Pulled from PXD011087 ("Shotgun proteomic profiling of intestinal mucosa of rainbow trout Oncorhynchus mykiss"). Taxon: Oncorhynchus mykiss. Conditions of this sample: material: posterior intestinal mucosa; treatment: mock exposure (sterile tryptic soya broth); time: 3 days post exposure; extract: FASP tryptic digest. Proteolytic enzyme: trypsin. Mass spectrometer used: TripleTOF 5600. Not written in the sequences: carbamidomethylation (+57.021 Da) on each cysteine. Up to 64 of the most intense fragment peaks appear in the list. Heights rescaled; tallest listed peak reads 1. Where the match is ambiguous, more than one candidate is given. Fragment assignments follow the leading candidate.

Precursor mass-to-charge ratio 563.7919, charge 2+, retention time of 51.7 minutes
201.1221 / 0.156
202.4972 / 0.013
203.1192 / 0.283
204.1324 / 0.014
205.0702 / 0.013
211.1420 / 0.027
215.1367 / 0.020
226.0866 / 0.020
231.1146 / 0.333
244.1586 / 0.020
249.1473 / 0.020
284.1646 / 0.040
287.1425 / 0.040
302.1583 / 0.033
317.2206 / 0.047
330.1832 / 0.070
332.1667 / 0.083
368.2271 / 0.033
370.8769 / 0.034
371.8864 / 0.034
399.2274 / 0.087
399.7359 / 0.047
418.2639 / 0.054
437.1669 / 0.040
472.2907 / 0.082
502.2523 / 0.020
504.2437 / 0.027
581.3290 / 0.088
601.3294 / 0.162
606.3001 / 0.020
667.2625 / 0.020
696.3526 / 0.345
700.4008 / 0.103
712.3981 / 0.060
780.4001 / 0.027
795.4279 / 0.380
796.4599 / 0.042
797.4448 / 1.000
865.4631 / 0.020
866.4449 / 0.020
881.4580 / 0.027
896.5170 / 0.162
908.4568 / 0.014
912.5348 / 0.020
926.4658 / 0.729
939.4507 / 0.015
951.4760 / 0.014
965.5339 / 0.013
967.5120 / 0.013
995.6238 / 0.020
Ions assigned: y3 +GIK at 317.2206; y4 +T at 418.2639; y5 +Y at 581.3290; y6 +D at 696.3526; y7 +V at 795.4279; y8 +M at 926.4658; b2 +SI at 201.1221; b3 +M at 332.1667; y8-H2O at 908.4568; int(DYTG) at 437.1669
Candidate: SIMVDYTGIK
Confidence: very high, 99%
Could also be: none found
Modifications: none
Formula: C50H83N11O16S
Backbone bonds with an ion: 6 of 9
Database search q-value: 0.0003
Observed mass: 1125.569 Da
Order not fixed by the main ion series: S1-I2, G8-K10